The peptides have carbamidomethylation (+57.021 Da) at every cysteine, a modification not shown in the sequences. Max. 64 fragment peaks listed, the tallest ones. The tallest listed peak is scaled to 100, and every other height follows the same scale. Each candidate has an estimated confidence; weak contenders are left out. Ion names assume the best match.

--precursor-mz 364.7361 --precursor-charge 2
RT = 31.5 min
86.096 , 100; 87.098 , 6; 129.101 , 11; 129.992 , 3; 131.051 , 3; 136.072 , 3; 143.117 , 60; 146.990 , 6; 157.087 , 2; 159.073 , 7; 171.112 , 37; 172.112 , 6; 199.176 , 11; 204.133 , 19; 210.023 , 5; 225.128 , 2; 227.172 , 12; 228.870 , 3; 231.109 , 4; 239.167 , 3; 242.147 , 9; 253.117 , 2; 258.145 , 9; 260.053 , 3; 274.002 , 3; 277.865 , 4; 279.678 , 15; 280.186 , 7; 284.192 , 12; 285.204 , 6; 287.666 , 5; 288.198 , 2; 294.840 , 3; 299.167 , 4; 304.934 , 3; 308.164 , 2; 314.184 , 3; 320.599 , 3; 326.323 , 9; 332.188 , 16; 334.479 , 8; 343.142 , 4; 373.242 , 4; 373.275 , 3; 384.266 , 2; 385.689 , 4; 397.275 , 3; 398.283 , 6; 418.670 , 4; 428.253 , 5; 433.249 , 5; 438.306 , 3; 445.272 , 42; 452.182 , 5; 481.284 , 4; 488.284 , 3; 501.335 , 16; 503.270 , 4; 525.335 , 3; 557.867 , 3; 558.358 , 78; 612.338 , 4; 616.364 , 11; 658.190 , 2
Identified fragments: 86.096 [immonium L/I]; 87.098 [immonium L/I isotope]; 129.101 [y_1-H2O+]; 143.117 [a_2+]; 171.112 [b_2+]; 199.176 [int LI-CO]; 204.133 [y_2+]; 227.172 [int LI]; 242.147 [int IQ]; 279.678 [y_5++]; 284.192 [b_3+]; 299.167 [int IQG]; 332.188 [y_3+]; 397.275 [b_4+]; 428.253 [y_4-NH3+]; 445.272 [y_4+]; 525.335 [b_5+]; 558.358 [y_5+]
Candidate sequences:
#1 GLIIQGK (80%)

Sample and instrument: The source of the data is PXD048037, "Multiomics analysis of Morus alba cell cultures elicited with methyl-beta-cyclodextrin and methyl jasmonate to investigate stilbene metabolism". Origin (species): Morus alba. Sample details: material: suspension culture cells; extract: total protein, phenol extraction, tryptic digest. Peptides were generated by digestion with trypsin. Fragment spectra were generated by CID and measured on 6550 iFunnel Q-TOF LC/MS.